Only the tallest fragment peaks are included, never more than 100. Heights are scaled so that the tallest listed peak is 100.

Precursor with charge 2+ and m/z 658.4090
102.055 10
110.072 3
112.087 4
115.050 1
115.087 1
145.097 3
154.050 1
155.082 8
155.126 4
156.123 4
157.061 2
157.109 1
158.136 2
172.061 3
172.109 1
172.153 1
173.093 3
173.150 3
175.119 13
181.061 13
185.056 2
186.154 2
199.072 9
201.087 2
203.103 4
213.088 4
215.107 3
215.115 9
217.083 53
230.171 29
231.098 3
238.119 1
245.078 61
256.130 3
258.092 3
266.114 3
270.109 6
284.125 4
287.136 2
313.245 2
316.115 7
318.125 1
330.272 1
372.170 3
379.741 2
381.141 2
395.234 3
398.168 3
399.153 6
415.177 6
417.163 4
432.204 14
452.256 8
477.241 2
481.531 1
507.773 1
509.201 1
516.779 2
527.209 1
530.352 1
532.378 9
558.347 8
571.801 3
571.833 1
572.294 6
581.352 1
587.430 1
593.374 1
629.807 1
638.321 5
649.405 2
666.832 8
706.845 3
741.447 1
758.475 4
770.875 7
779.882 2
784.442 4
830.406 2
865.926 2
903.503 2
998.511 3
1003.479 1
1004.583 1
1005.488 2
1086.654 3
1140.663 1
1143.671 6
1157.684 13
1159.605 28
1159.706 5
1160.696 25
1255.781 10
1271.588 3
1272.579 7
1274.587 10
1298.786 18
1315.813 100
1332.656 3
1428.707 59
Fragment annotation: 175.119 = y1; 532.378 = y2; 758.475 = y4; 379.741 = y4 2+; 201.087 = b2; 558.347 = b3; 784.442 = b5; 157.109 = y1-H2O; 741.447 = y4-NH3; 593.374 = y6-NH3 2+; 173.093 = a2; 530.352 = a3; 649.405 = prec-H2O 2+; 1315.813 = prec; 102.055 = E immonium; 112.087 = R-NH3 immonium; 230.171 = whole tag
Assignment: [+42.0106]-ASK[+229.1629]PEK[+229.1629]R (90%)
Modifications: acetylation on the N-terminus, a TMT 6/10/11-plex tag on K3 and a TMT 6/10/11-plex tag on K6 | Precursor error: +0.7 ppm | Backbone bonds with an ion: 4 of 6 | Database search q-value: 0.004 | From protein: Filamin-binding LIM protein 1 (FBLIM1, Q8WUP2) | Location: 2-8 | Species: Homo sapiens | Residues the ladder does not order: A1-S2, P4-E5

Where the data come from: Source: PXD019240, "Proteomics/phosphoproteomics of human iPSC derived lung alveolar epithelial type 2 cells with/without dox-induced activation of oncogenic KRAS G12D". Sample species: Homo sapiens. Recorded for this sample: strain: iPSC line with NKX2-1 GFP and SFTPC tdTomato reporters; material: iPSC-derived alveolar epithelial type 2 cells; genotype: doxycycline-inducible KRAS G12D in AAVS1; extract: whole proteome; tmt mix: doxycycline vs vehicle. Peptides were produced with trypsin as the protease. Instrument: Q Exactive HF-X. Fragment m/z values are singly charged equivalents where a charge could be assigned, and as recorded otherwise.